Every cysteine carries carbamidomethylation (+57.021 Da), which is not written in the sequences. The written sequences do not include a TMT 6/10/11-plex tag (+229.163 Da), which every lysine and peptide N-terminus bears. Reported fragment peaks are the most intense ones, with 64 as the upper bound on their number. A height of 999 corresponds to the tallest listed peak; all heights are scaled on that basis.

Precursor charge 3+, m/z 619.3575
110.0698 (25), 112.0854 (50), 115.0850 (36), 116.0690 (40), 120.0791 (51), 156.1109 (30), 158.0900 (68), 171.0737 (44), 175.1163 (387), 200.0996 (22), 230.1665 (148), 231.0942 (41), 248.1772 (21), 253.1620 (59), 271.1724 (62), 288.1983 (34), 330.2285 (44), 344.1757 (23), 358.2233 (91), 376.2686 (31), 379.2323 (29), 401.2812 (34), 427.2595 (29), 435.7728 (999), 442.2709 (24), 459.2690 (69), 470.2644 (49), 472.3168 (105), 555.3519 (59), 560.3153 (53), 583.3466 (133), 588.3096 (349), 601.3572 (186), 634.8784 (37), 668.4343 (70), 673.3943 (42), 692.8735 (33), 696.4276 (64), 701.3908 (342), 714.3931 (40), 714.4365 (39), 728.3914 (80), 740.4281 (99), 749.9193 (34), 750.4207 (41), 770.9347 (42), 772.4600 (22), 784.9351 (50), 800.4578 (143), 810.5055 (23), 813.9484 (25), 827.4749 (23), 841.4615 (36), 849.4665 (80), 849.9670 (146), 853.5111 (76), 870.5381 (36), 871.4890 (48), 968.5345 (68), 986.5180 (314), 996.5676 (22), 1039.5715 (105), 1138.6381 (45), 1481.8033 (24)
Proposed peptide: QTELVADLREAILR (almost certain)
PTMs: only the fixed ones
Formula: C78[13C]4H143N22[15N]O25
Precursor mass error: -12.0 ppm
Organism: Mus musculus
Precursor neutral mass: 1855.051 Da
Identified fragments:
- 435.7728: y7++
- 175.1163: y1
- 588.3096: b3
- 701.3908: b4
- 986.5180: b7
- 601.3572: y5
- 230.1665: tag ion
- 800.4578: b5
- 583.3466: y5-H2O
- 1039.5715: y9-NH3
- 472.3168: y4
- 740.4281: y6-NH3
- 358.2233: b1
- 728.3914: b11++
- 853.5111: y7-NH3
- 459.2690: b2
- 158.0900: y1-NH3
- 968.5345: y8-NH3
- 271.1724: y2-NH3
- 560.3153: a3
- 784.9351: b12++
- 112.0854: immonium R-NH3
- 470.2644: internal-LREA
- 871.4890: b6
- 1138.6381: y10-NH3
- 330.2285: a1
- 673.3943: a4
- 750.4207: y13++ isotope
- 231.0942: internal-TE
- 634.8784: y11++
- 870.5381: y7
- 401.2812: y3
- 749.9193: y13++
- 288.1983: y2
- 692.8735: b10++
- 379.2323: y6++
- 427.2595: y7-NH3++
- 1481.8033: y13-NH3
- 344.1757: internal-TEL
- 772.4600: a5

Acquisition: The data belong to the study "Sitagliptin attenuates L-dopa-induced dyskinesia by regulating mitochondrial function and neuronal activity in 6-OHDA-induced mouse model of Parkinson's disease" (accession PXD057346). Sampled organism(s): Mus musculus. Conditions of this sample: run type: fraction series; material: striatum; mixed conditions: vehicle + L-dopa and sitagliptin + L-dopa; fraction: fraction 01. Peptides were produced with trypsin as the protease. Instrument used: Orbitrap Exploris 240. Fragmentation used: HCD.